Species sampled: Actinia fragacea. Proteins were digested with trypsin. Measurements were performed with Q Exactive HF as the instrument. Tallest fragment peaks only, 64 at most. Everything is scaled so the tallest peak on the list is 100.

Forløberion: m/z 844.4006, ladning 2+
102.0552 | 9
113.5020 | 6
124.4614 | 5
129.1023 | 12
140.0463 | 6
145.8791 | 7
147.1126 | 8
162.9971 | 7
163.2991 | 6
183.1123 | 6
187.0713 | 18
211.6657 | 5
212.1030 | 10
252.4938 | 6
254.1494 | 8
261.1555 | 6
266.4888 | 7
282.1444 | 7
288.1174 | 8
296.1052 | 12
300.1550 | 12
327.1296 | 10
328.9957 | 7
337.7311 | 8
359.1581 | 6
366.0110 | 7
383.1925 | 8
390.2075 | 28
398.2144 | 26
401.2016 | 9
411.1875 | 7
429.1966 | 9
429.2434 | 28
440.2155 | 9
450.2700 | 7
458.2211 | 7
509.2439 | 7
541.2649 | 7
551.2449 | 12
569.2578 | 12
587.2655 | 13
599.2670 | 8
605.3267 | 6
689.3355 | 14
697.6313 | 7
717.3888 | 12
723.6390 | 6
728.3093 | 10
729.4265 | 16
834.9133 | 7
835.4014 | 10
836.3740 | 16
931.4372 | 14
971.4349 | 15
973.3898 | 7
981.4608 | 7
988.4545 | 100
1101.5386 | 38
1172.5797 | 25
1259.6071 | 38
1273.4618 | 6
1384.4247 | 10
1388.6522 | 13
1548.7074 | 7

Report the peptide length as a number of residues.
It contains 16 residues.

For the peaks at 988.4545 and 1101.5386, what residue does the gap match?
The peaks are 113.0841 apart, matching leucine or isoleucine (L/I) with residue mass 113.0841.

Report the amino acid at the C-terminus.
Lysine [K].

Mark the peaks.
147.1126 y1
261.1555 y2
398.2144 y3
689.3355 y5
931.4372 y8
988.4545 y9
1101.5386 y10
1172.5797 y11
1259.6071 y12
1388.6522 y13
187.0713 b2
300.1550 b3
429.1966 b4
587.2655 b6
129.1023 y1-18
509.2439 y4-17
971.4349 y9-17
282.1444 b3-18
411.1875 b4-18
569.2578 b6-18
981.4608 b11-18
102.0552 a1
401.2016 a4
835.4014 precursor-18^2
288.1174 ESA internal

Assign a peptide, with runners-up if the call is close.
EGIESAIGGNAYQHNK
Match probability: 0.90

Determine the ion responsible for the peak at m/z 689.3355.
The ion y5 accounts for m/z 689.3355: the last 5 residues (YQHNK), charge 1+.

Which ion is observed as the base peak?
The signal at m/z 988.4545 corresponds to y9, namely the last 9 residues (GGNAYQHNK), charge 1+.